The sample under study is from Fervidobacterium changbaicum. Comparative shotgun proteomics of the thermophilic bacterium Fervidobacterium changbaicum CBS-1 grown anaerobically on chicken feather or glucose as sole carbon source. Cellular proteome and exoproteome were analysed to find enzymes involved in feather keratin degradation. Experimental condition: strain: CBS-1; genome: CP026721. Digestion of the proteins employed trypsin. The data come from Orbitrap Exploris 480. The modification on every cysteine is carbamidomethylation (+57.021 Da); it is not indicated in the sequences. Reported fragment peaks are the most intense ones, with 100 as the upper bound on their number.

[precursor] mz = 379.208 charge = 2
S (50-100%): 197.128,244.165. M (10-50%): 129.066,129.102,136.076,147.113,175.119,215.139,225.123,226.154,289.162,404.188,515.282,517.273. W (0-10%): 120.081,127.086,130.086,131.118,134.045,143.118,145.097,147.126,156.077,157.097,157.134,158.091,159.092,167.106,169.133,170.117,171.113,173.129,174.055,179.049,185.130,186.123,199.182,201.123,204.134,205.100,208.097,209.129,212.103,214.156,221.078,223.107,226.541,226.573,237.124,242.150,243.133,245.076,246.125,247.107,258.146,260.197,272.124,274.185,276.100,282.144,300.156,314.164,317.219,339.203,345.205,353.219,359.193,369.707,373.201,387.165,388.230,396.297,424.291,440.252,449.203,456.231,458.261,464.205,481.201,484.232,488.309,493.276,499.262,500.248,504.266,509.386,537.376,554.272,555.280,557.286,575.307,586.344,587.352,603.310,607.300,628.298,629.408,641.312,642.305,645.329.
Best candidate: EIGVDPK (95%)
Molecular formula: C33H56N8O12
Matched intensity: 46%
Backbone bonds with an ion: 5 of 6
Source protein: 4Fe-4S dicluster domain-containing protein (CBS1_01710, A0ABX5QQC3)
Protein's organism: Fervidobacterium changbaicum
Precursor neutral mass: 756.401 Da
Order not fixed by the main ion series: E1-I2
Annotation: 147.11: y1, 244.17: y2, 359.19: y3, 458.26: y4, 515.28: y5, 258.15: y5 2+, 243.13: b2, 300.16: b3, 129.10: y1-H2O, 130.09: y1-NH3, 226.15: y2-H2O, 440.25: y4-H2O, 225.12: b2-H2O, 282.14: b3-H2O, 215.14: a2, 272.12: int GVD